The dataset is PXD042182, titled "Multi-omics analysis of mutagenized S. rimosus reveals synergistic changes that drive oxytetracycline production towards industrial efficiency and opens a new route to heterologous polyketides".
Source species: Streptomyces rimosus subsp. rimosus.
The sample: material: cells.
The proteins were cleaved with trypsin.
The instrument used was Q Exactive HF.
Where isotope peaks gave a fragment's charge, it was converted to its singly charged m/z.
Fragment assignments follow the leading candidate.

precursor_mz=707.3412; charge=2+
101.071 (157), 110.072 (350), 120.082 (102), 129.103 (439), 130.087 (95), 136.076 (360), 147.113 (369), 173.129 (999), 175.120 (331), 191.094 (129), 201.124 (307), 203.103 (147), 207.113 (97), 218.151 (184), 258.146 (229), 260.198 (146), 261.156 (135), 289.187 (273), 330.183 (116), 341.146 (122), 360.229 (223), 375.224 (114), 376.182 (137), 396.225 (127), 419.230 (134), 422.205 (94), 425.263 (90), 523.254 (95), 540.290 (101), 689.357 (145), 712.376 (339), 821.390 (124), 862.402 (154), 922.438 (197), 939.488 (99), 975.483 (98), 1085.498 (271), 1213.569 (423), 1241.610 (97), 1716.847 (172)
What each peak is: 147.113 is y1 +K | 375.224 is y3 +VE | 821.390 is y7 | 922.438 is y8 +T | 1085.498 is y9 +Y | 1213.569 is y11 +GA | 201.124 is b2 +TV | 258.146 is b3 +G | 129.103 is y1-H2O | 130.087 is y1-NH3 | 173.129 is a2 | 203.103 is int(TT) | 136.076 is imm. Y
Possible peptides: {"TVGAYTTSEEVEK": 0.99}
Monoisotopic mass: 1412.6671 Da
Error: +0.5 ppm
Share of listed intensity explained: 49%
Bonds covered: 7 of 12
Precursor neutral mass: 1412.668 Da